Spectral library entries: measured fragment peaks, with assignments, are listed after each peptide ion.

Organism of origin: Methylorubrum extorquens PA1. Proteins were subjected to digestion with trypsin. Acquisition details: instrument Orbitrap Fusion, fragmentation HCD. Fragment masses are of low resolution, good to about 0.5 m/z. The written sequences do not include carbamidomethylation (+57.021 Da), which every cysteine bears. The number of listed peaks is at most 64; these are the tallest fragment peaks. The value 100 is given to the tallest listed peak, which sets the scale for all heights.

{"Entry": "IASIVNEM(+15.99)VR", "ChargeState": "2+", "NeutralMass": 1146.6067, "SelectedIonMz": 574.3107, "mz_values": [129.11,135.99,157.17,171.09,173.08,175.06,185.11,200.11,201.11,207.26,226.03,227.18,244.19,245.27,254.04,272.21,296.14,306.17,339.43,352.77,357.32,367.32,370.46,371.21,382.48,383.23,385.28,421.40,427.83,459.26,459.97,469.15,484.64,494.29,513.33,522.87,530.46,546.54,552.25,556.25,557.21,559.48,565.52,566.37,568.51,593.73,600.44,651.46,664.44,688.39,699.55,732.85,745.06,763.53,788.39,789.88,797.65,801.91,846.53,876.69,904.58,905.55,963.64,1034.54], "intensity_values": [32.7,16.7,48.8,11.4,25.2,19.8,56.0,19.5,23.4,9.7,30.7,13.8,93.7,12.2,26.2,28.7,9.9,10.1,13.5,12.7,11.8,24.8,10.0,9.8,17.3,15.2,16.3,15.3,13.9,10.3,15.7,15.1,18.3,15.0,22.5,9.6,14.4,11.4,16.7,14.8,16.2,12.3,14.9,14.6,24.8,9.8,19.3,10.0,81.7,15.4,48.6,15.7,14.1,100.0,15.7,9.6,11.2,11.2,10.6,15.9,16.2,11.4,29.4,12.3], "annotation": ["","","a2","","","y1","b2","","","","","","a3","","","b3","","","","","a4","b4-H2O","","","y6++","","b4","y3","","","","","","","","","","","","","","","precursor-H2O++","","","","","","y5","","","","","y6","","","","","","y7","","","y8","y9"]}
Certainty: 99%

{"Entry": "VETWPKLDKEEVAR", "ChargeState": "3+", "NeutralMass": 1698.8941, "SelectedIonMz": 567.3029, "mz_values": [129.09,131.00,136.07,158.99,175.15,201.09,214.13,221.26,226.23,229.17,259.90,270.06,302.14,330.19,345.21,360.25,395.70,401.17,415.08,416.41,417.34,457.96,473.26,474.27,480.47,485.48,511.53,516.27,528.21,528.85,533.36,535.63,537.26,539.45,544.45,549.62,557.84,561.55,563.16,570.49,571.40,584.44,593.08,594.26,603.48,614.40,671.57,674.45,686.30,711.96,717.48,736.76,781.34,783.41,801.23,832.45,868.55,869.40,885.51,939.26,959.59,982.81,983.69,1184.90], "intensity_values": [37.7,15.4,10.5,15.2,11.3,37.0,8.7,8.6,15.5,27.7,14.3,10.4,16.8,13.8,15.1,23.4,9.3,10.4,11.9,26.2,9.1,11.1,12.7,10.1,14.6,16.9,9.8,9.8,18.5,9.8,15.7,9.0,17.4,21.0,10.6,33.0,9.8,32.0,11.5,26.2,8.6,20.7,100.0,9.8,9.3,9.3,11.8,8.7,30.6,11.8,9.6,65.7,11.1,12.3,24.7,10.4,8.5,15.6,9.3,9.1,8.9,13.1,11.8,9.7], "annotation": ["","","","Imm-W","y1","a2","","","","b2","","","a3 or y5++","b3","y3","","","","","","","","","","y8++","b8++","","b4","","","","","","","y9++","b9++","","precursor-H2O+++","","","","","y10++","","y5","","","","y11++","","","y12++","","","y13++","","","","","","y8","","",""]}
Certainty: 99%

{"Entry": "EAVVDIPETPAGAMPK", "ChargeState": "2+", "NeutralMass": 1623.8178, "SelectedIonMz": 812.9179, "mz_values": [120.20,171.09,173.10,183.09,185.91,201.26,202.08,244.25,254.17,269.36,282.24,300.15,301.26,314.29,315.31,328.22,334.23,353.08,385.27,399.26,402.17,415.27,428.36,429.28,458.21,466.73,468.68,470.94,474.85,484.34,489.96,495.31,496.28,497.42,500.53,503.25,514.44,515.35,528.40,534.81,569.76,577.91,599.71,627.41,671.45,674.35,675.60,683.62,684.93,734.08,770.29,775.15,821.30,840.90,857.52,927.28,932.02,996.76,998.64,999.64,1000.57,1111.82,1133.56,1231.70], "intensity_values": [14.7,13.7,10.2,9.6,7.8,30.6,7.9,8.3,14.6,7.9,29.8,46.2,9.0,32.0,8.9,12.0,8.5,8.8,11.7,14.8,9.9,14.6,9.7,23.5,7.6,9.4,13.2,8.0,10.5,9.4,10.1,7.5,16.6,29.7,10.4,7.8,18.6,12.8,43.9,11.5,10.6,7.5,9.9,14.8,10.4,8.8,8.0,39.8,11.6,12.7,14.2,11.7,9.0,8.4,8.3,8.7,9.3,9.6,100.0,60.2,11.5,7.8,11.3,18.8], "annotation": ["","","a2","b2-H2O","","b2","","y2","","","b3-H2O","b3","","","","","","","","b4","","","y4-H2O","y4-NH3","","","","","","","","","b5-H2O","","","y5","b5","","","","","","","b6","y7","","","","","","","","","","","","","","y10","y10 isotope","","y11","",""]}
Certainty: 99%